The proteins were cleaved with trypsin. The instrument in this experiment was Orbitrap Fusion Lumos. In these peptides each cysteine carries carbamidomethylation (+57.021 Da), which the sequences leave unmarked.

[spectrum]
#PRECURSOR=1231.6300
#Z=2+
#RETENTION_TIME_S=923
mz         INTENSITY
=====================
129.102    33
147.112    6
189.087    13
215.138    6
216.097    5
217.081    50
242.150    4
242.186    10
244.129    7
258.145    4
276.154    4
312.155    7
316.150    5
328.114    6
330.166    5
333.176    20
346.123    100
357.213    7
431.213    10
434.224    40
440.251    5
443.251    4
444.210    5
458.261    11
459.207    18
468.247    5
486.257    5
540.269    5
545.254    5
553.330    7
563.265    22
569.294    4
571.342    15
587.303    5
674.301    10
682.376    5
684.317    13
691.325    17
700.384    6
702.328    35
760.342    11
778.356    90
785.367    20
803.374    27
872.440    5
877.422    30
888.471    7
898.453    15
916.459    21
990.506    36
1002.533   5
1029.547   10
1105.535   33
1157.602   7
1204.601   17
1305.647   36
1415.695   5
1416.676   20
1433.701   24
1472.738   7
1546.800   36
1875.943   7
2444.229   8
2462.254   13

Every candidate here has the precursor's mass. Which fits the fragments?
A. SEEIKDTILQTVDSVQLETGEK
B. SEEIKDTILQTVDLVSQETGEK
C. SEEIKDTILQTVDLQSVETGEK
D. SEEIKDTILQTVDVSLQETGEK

B, namely SEEIKDTILQTVDLVSQETGEK. The counts of b and y ions that match are 23 for A, 26 for B, 24 for C and 24 for D.

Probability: 99%
Marked peaks:
- y1-H2O, 129.102
- y1, 147.112
- a2, 189.087
- internal-TI, 215.138
- internal-SQ, 216.097
- b2, 217.081
- internal-LQ, 242.150
- internal-IK, 242.186
- internal-KD, 244.129
- y2-H2O, 258.145
- y2, 276.154
- internal-DTI-H2O, 312.155
- y3-NH3, 316.150
- b3-H2O, 328.114
- internal-DTI, 330.166
- y3, 333.176
- b3, 346.123
- internal-IKD, 357.213
- a4, 431.213
- y4, 434.224
- internal-DTIL, 443.251
- internal-QTVD, 444.210
- internal-IKDT, 458.261
- b4, 459.207
- internal-EIKD, 486.257
- y5-H2O, 545.254
- y5, 563.265
- b5-H2O, 569.294
- b5, 587.303
- y6-NH3, 674.301
- b6-H2O, 684.317
- y6, 691.325
- b6, 702.328
- y7-H2O, 760.342
- y7, 778.356
- b7-H2O, 785.367
- b7, 803.374
- y8, 877.422
- b8-H2O, 898.453
- b8, 916.459
- y9, 990.506
- y18++, 1002.533
- b9, 1029.547
- y10, 1105.535
- b10, 1157.602
- y11, 1204.601
- y12, 1305.647
- y13-H2O, 1415.695
- y13-NH3, 1416.676
- y13, 1433.701
- b13, 1472.738
- y14, 1546.800
- y17, 1875.943
- parent, 2462.254